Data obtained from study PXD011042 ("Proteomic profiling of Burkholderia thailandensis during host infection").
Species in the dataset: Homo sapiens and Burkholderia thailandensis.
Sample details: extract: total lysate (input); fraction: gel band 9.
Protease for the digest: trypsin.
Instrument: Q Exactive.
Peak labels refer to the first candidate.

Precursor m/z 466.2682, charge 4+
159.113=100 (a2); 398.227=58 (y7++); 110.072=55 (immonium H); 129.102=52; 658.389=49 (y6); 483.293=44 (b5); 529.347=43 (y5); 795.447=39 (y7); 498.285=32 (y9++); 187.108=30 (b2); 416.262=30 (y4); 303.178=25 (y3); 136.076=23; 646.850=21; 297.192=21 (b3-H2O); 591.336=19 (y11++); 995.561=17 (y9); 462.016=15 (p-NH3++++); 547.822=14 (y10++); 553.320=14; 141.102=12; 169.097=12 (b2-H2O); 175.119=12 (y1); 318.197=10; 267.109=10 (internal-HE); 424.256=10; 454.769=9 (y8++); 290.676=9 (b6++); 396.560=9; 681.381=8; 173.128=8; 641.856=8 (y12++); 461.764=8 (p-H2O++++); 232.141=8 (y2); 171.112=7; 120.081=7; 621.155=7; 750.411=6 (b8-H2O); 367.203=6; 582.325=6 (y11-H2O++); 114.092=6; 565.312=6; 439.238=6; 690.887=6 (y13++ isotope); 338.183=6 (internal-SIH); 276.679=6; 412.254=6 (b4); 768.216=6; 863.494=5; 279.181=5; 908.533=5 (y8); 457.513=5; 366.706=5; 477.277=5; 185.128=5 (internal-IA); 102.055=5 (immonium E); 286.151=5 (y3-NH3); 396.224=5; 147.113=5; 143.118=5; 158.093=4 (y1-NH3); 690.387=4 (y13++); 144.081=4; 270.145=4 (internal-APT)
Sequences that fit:
1. SVKPAPTSVSIHELIAGR	99%
Modified residues: none
Error: +0.8 ppm
Matched intensity: 73%
Bond coverage: 15 of 17
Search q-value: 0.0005
Observed mass: 1861.044 Da
Residues the ladder does not order: S1-V2, K3-P4